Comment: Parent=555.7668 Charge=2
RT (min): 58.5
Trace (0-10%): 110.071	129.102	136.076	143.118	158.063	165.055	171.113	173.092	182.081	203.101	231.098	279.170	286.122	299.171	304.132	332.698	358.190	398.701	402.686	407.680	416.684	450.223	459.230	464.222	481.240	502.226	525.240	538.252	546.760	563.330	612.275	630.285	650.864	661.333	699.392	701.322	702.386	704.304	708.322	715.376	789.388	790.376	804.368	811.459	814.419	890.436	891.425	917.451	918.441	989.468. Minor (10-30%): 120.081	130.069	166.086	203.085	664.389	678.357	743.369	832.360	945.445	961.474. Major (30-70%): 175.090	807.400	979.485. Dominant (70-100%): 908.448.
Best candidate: MATEDRQLF, 99%
Modified residues: none; Molecular formula: C47H75N13O16S; Calculated monoisotopic mass: 1109.5175 Da; Error: +1.4 ppm; Share of listed intensity explained: 74%; Bond coverage: 8 of 8; Protein match: Carbamoyl-phosphate synthase [ammonia], mitochondrial (CPS1, P31327); Location: 542-550; Taxon: Homo sapiens; Observed mass: 1109.519 Da; Stretches of unproven order: none
Fragment matches: 120.081 = imm(F); 166.086 = y1; 173.092 = internal AT; 175.090 = a2; 203.085 = b2; 203.101 = internal TE-CO; 231.098 = internal TE; 279.170 = y2; 286.122 = b3-H2O; 304.132 = b3; 407.680 = b7-H2O^2+; 416.684 = b7^2+; 464.222 = b8-H2O^2+; 481.240 = y8-H2O^2+; 502.226 = internal TEDR; 546.760 = precursor-H2O^2+; 563.330 = y4; 661.333 = y5-NH3; 678.357 = y5; 704.304 = b6; 789.388 = y6-H2O; 790.376 = y6-NH3; 804.368 = a7; 807.400 = y6; 832.360 = b7; 890.436 = y7-H2O; 891.425 = y7-NH3; 908.448 = y7; 917.451 = a8; 945.445 = b8; 961.474 = y8-H2O; 979.485 = y8

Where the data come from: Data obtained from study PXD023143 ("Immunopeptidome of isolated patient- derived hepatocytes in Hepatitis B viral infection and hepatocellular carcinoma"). The origin of the sample is Homo sapiens. Sample details: extract: HLA-I bound peptides (immunoprecipitation). Was there a digestion step? No, the peptides were measured without protease treatment. Fragmentation was carried out by HCD, with Orbitrap Fusion Lumos as the instrument.